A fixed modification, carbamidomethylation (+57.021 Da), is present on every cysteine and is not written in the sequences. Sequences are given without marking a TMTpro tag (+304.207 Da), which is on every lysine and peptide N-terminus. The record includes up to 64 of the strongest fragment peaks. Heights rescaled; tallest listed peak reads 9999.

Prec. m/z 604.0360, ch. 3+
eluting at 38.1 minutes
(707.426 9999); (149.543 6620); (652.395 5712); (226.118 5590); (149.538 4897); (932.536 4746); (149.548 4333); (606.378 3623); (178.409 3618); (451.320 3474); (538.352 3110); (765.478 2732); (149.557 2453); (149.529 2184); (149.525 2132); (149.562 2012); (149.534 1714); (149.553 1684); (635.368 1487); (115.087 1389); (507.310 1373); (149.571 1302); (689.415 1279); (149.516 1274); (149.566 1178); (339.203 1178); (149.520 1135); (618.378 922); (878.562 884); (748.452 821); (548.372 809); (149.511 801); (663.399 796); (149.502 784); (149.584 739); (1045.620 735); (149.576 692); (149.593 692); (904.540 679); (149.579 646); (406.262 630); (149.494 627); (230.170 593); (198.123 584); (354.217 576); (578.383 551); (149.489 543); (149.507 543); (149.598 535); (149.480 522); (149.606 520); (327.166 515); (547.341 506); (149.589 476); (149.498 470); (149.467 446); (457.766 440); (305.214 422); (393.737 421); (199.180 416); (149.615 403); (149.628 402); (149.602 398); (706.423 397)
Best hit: TTVTPQIINSK
Confidence: secure
Other contenders: n/a
Calculated monoisotopic mass: 1809.0857 Da; Intensity explained: 42%; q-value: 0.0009; Measured neutral mass: 1809.086 Da; Cleavage: one end was not made by the enzyme
Peak labels: 305.214 [tag ion], 327.166 [TPQ internal], 339.203 [PQI internal], 406.262 [b1], 451.320 [y1], 507.310 [b2], 538.352 [y2], 578.383 [a3], 606.378 [b3], 635.368 [y3-17], 652.395 [y3], 689.415 [b4-18], 707.426 [b4], 748.452 [y4-17], 765.478 [y4], 878.562 [y5], 904.540 [a6], 932.536 [b6], 1045.620 [b7]

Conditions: Sampled organism(s): Homo sapiens. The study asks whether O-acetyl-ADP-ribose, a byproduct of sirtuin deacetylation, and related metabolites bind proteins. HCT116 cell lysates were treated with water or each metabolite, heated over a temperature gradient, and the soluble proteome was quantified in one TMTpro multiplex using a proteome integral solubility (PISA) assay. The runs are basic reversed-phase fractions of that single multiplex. Sample conditions: strain: HCT116; material: cell lysate; extract: soluble fraction after 48-58 °C heat gradient; multiplexed treatments: water control, O-acetyl-ADP-ribose, ADP-ribose, nicotinamide, NAD, AMP (1 mM each). Protease: trypsin. The instrument was Orbitrap Fusion Lumos, and the fragmentation method was HCD.